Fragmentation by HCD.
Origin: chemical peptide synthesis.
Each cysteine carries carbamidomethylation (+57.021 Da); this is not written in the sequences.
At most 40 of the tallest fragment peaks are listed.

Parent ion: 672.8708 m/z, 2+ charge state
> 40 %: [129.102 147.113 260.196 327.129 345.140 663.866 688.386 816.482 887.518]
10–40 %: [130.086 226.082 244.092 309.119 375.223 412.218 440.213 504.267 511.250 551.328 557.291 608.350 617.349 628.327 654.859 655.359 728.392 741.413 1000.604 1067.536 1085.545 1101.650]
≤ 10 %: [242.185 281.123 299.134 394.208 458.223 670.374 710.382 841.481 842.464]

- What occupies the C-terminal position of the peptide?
  Lysine [K].

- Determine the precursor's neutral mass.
  By the relation M = (m/z − 1.00728) × 2, M is 1343.727 Da.

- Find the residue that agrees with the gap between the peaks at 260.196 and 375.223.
  Observed difference: 115.027. Matching residue: aspartate (D). Residue mass: 115.027.

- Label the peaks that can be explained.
  147.113 [y1], 260.196 [y2], 375.223 [y3], 504.267 [y4], 617.349 [y5], 688.386 [y6], 816.482 [y7], 887.518 [y8], 1000.604 [y9], 1101.650 [y10], 551.328 [y10++], 608.350 [y11++], 244.092 [b2], 345.140 [b3], 458.223 [b4], 728.392 [b7], 841.481 [b8], 1085.545 [b10], 129.102 [y1-H2O], 130.086 [y1-NH3], 242.185 [y2-H2O], 670.374 [y6-H2O], 226.082 [b2-H2O], 327.129 [b3-H2O], 440.213 [b4-H2O], 511.250 [b5-H2O], 710.382 [b7-H2O], 1067.536 [b10-H2O], 663.866 [precursor-H2O++]

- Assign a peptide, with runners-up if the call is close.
  ENTIAKALEDLK [very high]

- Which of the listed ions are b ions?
  b2, b3, b4, b7, b8 and b10.

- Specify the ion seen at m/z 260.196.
  The ion y2 gives the peak at m/z 260.196; it corresponds to the last 2 residues (LK), charge 1+.

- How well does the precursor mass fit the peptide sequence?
  The mass error is -1.9 ppm, as the calculated m/z is 672.8721.

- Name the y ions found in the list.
  y1, y2, y3, y4, y5, y6, y7, y8, y9, y10 and y11.